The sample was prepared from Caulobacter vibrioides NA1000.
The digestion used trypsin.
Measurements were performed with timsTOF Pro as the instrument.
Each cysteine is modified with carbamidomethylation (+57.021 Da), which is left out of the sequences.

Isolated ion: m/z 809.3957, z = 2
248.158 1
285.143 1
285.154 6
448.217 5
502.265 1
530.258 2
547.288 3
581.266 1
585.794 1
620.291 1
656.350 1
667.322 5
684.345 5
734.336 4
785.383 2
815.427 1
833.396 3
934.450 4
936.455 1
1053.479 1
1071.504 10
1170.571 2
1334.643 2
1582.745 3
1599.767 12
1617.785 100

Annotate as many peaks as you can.
y_2+ (248.16) | b_3+ (285.15) | b_4+ (448.22) | b_5-NH3+ (530.26) | b_5+ (547.29) | y_11++ (585.79) | y_6+ (620.29) | a_6+ (656.35) | y_12++ (667.32) | b_6+ (684.35) | y_7+ (734.34) | b_7+ (785.38) | y_8+ (833.40) | y_9+ (934.45) | y_10-H2O+ (1053.48) | y_10+ (1071.50) | y_11+ (1170.57) | prec+ (1617.79)

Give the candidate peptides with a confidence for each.
NGLYVHTVNEGGETK
Assignment confidence: 99%

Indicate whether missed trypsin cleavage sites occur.
No missed cleavages.

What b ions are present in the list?
b3, b4, b5, b6 and b7.